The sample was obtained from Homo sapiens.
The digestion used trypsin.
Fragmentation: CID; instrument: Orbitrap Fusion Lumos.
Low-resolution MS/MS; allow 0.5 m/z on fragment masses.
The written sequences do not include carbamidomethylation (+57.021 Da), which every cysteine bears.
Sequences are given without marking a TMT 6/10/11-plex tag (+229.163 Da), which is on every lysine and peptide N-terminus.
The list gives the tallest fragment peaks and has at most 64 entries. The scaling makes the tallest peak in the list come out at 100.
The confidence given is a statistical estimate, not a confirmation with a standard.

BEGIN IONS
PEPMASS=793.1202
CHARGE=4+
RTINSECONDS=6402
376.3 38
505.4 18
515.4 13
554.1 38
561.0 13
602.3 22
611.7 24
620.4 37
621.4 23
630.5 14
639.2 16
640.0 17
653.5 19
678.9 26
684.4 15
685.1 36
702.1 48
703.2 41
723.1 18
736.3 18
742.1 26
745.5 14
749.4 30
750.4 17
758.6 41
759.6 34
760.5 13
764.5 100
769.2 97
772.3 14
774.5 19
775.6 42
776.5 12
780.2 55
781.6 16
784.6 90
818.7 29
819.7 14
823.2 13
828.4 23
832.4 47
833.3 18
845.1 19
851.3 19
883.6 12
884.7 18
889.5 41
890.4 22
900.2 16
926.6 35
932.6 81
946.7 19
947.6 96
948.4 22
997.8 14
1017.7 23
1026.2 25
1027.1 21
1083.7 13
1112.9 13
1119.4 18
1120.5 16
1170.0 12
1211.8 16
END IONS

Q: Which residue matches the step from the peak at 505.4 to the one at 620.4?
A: The residue matching the gap of 115.0 is aspartate (D), residue mass 115.0.

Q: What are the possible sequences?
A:
1. DLGSTEDGDGTDDFLT(ph)DKEDEK - 95%

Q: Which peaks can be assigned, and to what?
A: 376.3 [y1], 505.4 [y2], 620.4 [y3], 749.4 [y4], 554.1 [y5++], 702.1 [y7++], 758.6 [y8++], 889.5 [y10++], 997.8 [y12++], 1026.2 [y13++], 1083.7 [y14++], 780.2 [y16+++], 515.4 [b3], 832.4 [b6], 639.2 [b11++], 884.7 [b15++], 745.5 [b13-H2O++], 602.3 [b4 or y3-H2O], 750.4 [y4 13C], 833.3 [b6 13C]

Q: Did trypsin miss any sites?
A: It contains 1, located after K18.

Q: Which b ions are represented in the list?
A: b3, b6, b11 and b15.

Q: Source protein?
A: Surfeit locus protein 2 (SURF2, Q15527), residues 180 to 201.

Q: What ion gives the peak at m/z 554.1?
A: m/z 554.1 = y5++; the last 5 residues (KEDEK), charge 2+.